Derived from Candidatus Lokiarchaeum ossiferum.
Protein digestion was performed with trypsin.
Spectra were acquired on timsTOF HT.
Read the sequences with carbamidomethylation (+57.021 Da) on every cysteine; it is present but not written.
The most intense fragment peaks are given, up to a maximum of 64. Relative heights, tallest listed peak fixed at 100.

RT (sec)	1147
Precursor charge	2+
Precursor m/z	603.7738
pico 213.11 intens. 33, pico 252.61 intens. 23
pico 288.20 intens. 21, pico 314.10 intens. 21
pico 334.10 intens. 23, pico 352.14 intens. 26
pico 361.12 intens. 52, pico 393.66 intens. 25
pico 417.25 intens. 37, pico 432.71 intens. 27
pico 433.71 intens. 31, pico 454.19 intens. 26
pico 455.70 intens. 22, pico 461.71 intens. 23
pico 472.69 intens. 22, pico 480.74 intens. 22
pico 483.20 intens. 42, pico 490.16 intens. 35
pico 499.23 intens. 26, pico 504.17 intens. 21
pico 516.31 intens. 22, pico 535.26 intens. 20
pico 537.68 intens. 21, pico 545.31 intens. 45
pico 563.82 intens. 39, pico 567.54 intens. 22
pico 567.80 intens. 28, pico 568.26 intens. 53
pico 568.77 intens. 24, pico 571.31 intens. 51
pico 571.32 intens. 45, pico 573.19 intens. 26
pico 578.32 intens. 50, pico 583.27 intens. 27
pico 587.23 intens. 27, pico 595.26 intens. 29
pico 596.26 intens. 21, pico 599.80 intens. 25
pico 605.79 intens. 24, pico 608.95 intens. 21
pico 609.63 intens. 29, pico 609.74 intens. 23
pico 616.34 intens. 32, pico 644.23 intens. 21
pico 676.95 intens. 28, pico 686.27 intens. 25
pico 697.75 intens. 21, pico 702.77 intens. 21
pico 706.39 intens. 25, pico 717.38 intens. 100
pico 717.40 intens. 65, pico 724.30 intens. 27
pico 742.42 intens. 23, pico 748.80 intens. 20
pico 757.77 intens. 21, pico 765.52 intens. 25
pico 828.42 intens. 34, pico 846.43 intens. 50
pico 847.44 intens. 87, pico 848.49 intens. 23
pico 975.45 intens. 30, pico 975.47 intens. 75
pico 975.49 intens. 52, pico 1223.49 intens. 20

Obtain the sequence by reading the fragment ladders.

Since the precursor at m/z 603.7738 has charge 2+, its neutral mass is 1205.533 Da.

We read the y series from the C-terminus, starting from water plus a proton (19.018):
y2 288.20: +269.18 = perhaps L/I + R (order unknown)
y3 417.25: +129.05 = E
y4 545.31: +128.06 = Q
y5 616.34: +71.03 = A
y6 717.38: +101.04 = T
y7 846.43: +129.05 = E
y8 975.47: +129.04 = E
Step from the last y ion to MH+: 231.07 = perhaps A + C(+57.02) (order unknown)

b series, reading in from the N-terminus, initial value a proton (1.007):
b? 361.12: +360.11 = a gap of unknown composition
b? 490.16: +129.04 = E

Partial sequence: <gap 231.07>EETAQE<gap 269.18>.

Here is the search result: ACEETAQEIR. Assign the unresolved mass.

Gap 231.07 -> AC[+57.0215] (231.068)
Gap 269.18 -> IR (269.185)
Peptide mass: 1205.535 Da (calculated).

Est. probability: 0.99
Peak labels:
y2	288.20
b3	361.12
y3	417.25
b4	490.16
y4	545.31
y9++	568.26
b5-H2O	573.19
precursor-NH3++	595.26
y5	616.34
b6-H2O	644.23
y6	717.38
y7-H2O	828.42
y7	846.43
y8	975.47